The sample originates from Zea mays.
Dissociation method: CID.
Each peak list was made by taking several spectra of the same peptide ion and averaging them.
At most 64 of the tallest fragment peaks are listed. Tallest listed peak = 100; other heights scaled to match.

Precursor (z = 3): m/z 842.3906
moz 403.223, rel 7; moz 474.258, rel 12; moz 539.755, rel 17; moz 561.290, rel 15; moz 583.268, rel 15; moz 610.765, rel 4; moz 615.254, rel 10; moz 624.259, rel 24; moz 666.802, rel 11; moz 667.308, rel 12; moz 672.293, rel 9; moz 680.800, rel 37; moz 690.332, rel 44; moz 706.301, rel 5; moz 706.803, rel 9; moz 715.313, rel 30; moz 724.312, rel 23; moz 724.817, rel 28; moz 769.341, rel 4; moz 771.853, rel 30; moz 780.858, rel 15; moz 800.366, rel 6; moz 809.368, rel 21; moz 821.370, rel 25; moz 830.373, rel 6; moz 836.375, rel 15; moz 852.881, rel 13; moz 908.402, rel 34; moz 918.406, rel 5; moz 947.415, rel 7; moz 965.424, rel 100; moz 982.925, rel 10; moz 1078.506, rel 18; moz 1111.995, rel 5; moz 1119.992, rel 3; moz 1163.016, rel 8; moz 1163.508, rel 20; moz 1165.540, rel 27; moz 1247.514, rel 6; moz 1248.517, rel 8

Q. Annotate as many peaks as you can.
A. {"y3": 403.223, "y4": 474.258, "y10²⁺": 539.755, "y5": 561.290, "y11²⁺": 583.268, "b6-NH3": 615.254, "b12²⁺": 624.259, "b13-NH3²⁺": 672.293, "b13²⁺": 680.800, "y6": 690.332, "b14-H2O²⁺": 715.313, "b14²⁺": 724.312, "b14²⁺+i": 724.817, "b7": 769.341, "b15-H2O²⁺": 771.853, "b15²⁺": 780.858, "b16-H2O²⁺": 800.366, "b16²⁺": 809.368, "y7": 821.370, "precursor-H2O³⁺": 836.375, "b17²⁺": 852.881, "y8": 908.402, "b18²⁺": 918.406, "y18²⁺": 947.415, "y9": 965.424, "b19²⁺": 982.925, "y10": 1078.506, "y22²⁺": 1163.016, "y22²⁺+i": 1163.508, "y11": 1165.540, "b12": 1247.514, "b12+i": 1248.517}

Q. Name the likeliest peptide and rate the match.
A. {"SISSEQHYGGSNISLGSMESAVER": "99%"}